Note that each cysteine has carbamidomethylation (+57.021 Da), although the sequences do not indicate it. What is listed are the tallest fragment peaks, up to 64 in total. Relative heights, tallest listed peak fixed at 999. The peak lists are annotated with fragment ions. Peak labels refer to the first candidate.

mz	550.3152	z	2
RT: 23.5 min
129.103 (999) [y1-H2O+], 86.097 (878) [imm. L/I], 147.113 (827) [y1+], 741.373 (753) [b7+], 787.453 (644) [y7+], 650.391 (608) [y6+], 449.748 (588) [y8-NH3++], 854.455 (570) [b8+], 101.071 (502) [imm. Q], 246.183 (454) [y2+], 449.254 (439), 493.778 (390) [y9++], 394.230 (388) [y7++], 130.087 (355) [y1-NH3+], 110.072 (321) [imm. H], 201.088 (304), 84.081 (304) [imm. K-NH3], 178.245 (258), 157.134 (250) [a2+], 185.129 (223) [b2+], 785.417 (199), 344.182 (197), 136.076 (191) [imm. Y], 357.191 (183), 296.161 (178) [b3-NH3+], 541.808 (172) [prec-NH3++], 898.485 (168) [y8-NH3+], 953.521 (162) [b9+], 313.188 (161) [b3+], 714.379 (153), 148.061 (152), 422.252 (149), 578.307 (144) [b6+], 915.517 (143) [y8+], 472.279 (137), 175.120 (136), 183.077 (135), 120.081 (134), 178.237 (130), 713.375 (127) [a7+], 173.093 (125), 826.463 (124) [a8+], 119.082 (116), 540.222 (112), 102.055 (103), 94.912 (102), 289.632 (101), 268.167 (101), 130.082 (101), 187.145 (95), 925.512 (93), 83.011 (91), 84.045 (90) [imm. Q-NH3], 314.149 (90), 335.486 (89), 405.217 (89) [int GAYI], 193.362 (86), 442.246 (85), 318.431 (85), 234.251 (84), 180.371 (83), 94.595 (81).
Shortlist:
* LAQHGAYIVK | 0.99
Mods: none
Error: -2.5 ppm
Explained intensity: 70%
Backbone bonds with an ion: 8 of 9
Precursor neutral mass: 1098.616 Da
Residues whose order the peaks leave open: G5-A6

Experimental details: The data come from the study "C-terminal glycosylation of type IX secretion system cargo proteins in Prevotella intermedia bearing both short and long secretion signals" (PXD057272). The biological material was derived from Prevotella intermedia ATCC 25611 = DSM 20706. Sample conditions: strain: ATCC 25611; medium: brain-heart infusion and tryptic soy broth with hemin, vitamin K and cysteine; time: 24 h growth. Protein cleavage by trypsin. How were the spectra acquired? On Orbitrap Fusion Lumos, using HCD.